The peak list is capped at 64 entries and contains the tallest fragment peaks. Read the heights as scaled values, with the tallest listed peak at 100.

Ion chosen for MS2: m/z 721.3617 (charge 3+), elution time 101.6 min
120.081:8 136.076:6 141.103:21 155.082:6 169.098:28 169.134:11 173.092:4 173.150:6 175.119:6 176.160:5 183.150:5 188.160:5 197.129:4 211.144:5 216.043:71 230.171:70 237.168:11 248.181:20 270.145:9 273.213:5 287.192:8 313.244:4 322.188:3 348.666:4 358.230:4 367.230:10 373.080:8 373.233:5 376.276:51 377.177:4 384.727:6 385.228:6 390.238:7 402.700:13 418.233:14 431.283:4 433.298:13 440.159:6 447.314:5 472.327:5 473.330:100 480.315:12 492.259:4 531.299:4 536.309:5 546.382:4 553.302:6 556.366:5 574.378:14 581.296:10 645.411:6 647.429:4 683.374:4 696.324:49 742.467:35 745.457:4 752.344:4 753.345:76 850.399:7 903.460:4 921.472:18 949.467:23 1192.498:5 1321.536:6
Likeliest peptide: [TMT6plex]-GMYDGPVY[Phospho]EVPATPK[TMT6plex]
Match confidence: 0.99
Not ruled out: none
Intensity explained: 78%
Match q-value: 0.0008
Protein: Dihydropyrimidinase-related protein 1 (Crmp1, P97427)
Location: 497-511
Organism: Mus musculus
Neutral mass: 2161.063 Da
Residues the ladder does not order: none
Labelled peaks:
* 136.08 = imm. Y
* 141.10 = int(PA-CO)
* 155.08 = int(GP)
* 169.10 = int(PA)
* 169.13 = int(PV-CO)
* 173.09 = int(AT)
* 197.13 = int(PV)
* 216.04 = imm. Y(ph)
* 230.17 = intact tag
* 237.17 = y2^2
* 270.15 = int(PAT)
* 287.19 = b1
* 373.08 = int(Y[Phospho]E)
* 376.28 = y1
* 390.24 = a2
* 418.23 = b2
* 440.16 = int(PVY[Phospho])
* 473.33 = y2
* 553.30 = a3
* 556.37 = y3-H2O
* 574.38 = y3
* 581.30 = b3
* 645.41 = y4
* 696.32 = b4
* 742.47 = y5
* 753.35 = b5
* 850.40 = b6
* 921.47 = a7
* 949.47 = b7
* 1192.50 = b8
* 1321.54 = b9

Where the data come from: In terms of species, the sample is from Mus musculus. The sample: material: cultured cortical neurons; time: 14-15 days in vitro; medium: Basal Medium Eagle with B-27, FBS, glucose, L-glutamine; extract: phosphopeptide enrichment; mixed conditions: control vector (channels 126-128C) and Slk knockdown shRNA (channels 129N-131). Enzyme: trypsin. Mass spectrometer: Q Exactive. Fragmentation method: HCD.